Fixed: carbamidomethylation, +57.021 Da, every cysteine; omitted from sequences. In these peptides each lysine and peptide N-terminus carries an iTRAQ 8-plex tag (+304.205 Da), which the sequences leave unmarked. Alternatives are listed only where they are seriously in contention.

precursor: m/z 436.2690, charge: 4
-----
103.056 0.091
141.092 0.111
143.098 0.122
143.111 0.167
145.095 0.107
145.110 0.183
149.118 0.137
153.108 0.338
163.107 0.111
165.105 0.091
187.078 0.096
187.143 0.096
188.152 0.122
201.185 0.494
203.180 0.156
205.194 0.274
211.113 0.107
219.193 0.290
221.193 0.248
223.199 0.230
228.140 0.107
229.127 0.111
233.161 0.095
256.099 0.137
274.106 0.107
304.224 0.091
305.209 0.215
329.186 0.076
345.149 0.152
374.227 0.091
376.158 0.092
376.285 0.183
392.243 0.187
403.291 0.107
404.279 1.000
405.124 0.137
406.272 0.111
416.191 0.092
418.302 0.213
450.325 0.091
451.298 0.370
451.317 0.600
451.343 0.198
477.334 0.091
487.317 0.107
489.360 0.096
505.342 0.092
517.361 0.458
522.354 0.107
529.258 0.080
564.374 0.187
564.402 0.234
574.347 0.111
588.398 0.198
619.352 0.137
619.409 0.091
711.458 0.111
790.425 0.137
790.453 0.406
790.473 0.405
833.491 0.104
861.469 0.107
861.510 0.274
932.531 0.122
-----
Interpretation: VLASDAAVFLK [very strong, 99%]
Modifications: only the fixed ones
Formula: C67[13C]14H136N18[15N]2O21
Calculated monoisotopic mass: 1741.0599 Da
Precursor mass error: -7.5 ppm
Intensity explained: 33%
Cleavages seen: 9 of 10
Protein match: Epidermal growth factor receptor pathway substrate 15 (EPS15, A0ABI7Z131)
Location: 34-44
Species: Felis catus
Neutral mass: 1741.047 Da
Order taken from the database: S4-D5
Interpreted peaks: y1 (451.317), y2 (564.402), y3 (711.458), b1 (404.279), b2 (517.361), b3 (588.398), b5 (790.453), b6 (861.510), b7 (932.531), a1 (376.285), a2 (489.360), intact tag (305.209)

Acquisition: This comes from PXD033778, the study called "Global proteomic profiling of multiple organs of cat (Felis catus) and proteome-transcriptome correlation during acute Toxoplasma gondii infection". Sample origin: Felis catus. Sample details: time: 7 days post-infection. Digestion protease: trypsin. The experiment used TripleTOF 5600 as its mass spectrometer.